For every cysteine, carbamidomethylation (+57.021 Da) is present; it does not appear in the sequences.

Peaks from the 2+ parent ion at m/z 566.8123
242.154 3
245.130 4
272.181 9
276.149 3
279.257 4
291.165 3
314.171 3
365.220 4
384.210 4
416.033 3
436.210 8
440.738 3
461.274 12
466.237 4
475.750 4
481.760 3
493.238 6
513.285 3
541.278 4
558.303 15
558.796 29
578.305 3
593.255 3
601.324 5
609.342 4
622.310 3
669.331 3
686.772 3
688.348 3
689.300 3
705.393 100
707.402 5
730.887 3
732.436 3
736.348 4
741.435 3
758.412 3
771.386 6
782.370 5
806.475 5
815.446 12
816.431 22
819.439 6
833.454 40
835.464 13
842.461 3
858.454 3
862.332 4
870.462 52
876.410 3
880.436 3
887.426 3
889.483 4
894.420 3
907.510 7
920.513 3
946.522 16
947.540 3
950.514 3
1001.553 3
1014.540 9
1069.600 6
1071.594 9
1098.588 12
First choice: WLQPFVAGSK, probability 0.99
Modifications: none
Share of listed intensity explained: 44%
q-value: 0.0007
Precursor neutral mass: 1131.610 Da
Order taken from the database: P4-F5, V6-A7, G8-K10
Annotation: 291.17 (y_3); 461.27 (y_5); 705.39 (y_7); 833.45 (y_8); 946.52 (y_9); 842.46 (b_7); 815.45 (y_8-H2O); 816.43 (y_8-NH3); 272.18 (a_2); 558.30 (parent-NH3++); 245.13 (internal-PF)

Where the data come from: The sample was obtained from Phytophthora nicotianae. Recorded for this sample: material: zoospore flagella membrane fraction; time: zoospore stage; medium: V8 liquid medium, then 2% water agar for 7 days, zoospores released in water; extract: membrane-enriched (Mem-PER), SDS-PAGE gel band in-gel tryptic digest. The protease used was trypsin. Spectrometer: timsTOF Pro.